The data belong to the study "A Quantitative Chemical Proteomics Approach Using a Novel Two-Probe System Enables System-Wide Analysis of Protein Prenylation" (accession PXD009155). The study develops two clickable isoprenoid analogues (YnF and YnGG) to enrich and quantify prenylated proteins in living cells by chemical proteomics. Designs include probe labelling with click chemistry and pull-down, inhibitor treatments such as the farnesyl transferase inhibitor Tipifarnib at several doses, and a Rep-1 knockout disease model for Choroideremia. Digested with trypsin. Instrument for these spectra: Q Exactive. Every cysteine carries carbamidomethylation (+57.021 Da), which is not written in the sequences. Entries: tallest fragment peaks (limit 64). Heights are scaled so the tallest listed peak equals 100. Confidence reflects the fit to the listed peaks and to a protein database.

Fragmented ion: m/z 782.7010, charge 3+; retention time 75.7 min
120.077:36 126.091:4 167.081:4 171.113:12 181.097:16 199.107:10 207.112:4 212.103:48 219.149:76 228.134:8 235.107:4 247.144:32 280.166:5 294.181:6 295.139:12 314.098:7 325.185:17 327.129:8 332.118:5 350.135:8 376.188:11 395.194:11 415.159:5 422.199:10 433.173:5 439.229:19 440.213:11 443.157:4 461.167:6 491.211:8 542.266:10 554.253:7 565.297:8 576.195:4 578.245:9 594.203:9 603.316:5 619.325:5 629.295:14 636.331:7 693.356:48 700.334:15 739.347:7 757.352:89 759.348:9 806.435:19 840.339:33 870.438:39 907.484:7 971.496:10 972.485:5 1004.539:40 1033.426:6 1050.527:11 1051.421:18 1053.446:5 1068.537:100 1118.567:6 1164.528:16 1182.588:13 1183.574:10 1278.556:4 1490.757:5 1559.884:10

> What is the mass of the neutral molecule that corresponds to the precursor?
Using (m/z − 1.00728) × 3, the mass is 2345.081 Da.

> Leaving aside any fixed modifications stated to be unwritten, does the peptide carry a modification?
Yes. Modification entry: oxidation on M19.

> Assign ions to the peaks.
mz,ion
395.19,y3
542.27,y4
629.30,y5
700.33,y6
757.35,y7
870.44,y8
971.50,y9
1068.54,y10
1182.59,y11
247.14,b2
376.19,b3
491.21,b4
578.25,b5
840.34,b7
1051.42,b9
1164.53,b10
1278.56,b11
565.30,y5-CH4SO
636.33,y6-CH4SO
693.36,y7-CH4SO
739.35,y7-H2O
806.44,y8-CH4SO
907.48,y9-CH4SO
1004.54,y10-CH4SO
1050.53,y10-H2O
1033.43,b9-H2O
219.15,a2
171.11,int. IG
181.10,int. PT-H2O
199.11,int. PT
207.11,int. SF-CO
212.10,int. PN
228.13,int. NI
235.11,int. SF
325.19,int. PNI
327.13,int. DPN
350.14,int. DSF
439.23,int. PNIN
440.21,int. DPNI

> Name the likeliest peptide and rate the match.
FVEDSFDPNINPTIGASFM[+15.9949]TK - very high

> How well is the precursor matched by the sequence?
Theoretical m/z 782.7035; mass error -3.1 ppm.

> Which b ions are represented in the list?
b2, b3, b4, b5, b7, b9, b10 and b11.

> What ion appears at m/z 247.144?
At m/z 247.144: b2, corresponding to the first 2 residues (FV), charge 1+.